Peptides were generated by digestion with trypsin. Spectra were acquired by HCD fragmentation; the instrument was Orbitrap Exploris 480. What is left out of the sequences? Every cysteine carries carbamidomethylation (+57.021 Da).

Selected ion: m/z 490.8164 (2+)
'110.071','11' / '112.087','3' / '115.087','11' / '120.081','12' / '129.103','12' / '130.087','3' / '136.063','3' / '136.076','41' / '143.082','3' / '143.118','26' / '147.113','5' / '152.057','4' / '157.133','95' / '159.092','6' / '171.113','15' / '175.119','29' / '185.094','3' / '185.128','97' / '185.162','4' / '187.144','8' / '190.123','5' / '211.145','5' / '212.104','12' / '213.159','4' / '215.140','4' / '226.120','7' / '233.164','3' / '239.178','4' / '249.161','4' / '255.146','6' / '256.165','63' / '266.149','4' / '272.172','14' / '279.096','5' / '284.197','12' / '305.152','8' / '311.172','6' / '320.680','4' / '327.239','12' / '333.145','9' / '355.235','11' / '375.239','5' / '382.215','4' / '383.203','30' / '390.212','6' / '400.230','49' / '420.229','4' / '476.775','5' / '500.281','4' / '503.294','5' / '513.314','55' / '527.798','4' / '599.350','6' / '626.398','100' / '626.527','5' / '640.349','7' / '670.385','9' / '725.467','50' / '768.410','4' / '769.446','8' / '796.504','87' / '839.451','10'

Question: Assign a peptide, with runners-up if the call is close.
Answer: ALAVILPQR
Chance of being right: 95%

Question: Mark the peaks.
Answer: 112.087: imm. R-NH3; 143.118: internal AV-CO; 157.133: a2; 171.113: internal AV; 175.119: y1; 185.128: b2; 211.145: internal LP; 213.159: internal VI; 226.120: internal PQ; 256.165: b3; 284.197: internal LAV; 327.239: a4; 355.235: b4; 383.203: y3-NH3; 400.230: y3; 513.314: y4; 626.398: y5; 725.467: y6; 796.504: y7
Probable second peptide in the scan: AAYLTLAQHLSGAR (3+, m/z 491.27): 143.082: b2; 390.212: y4; 503.294: y5; 640.349: y6; 768.410: y7; 839.451: y8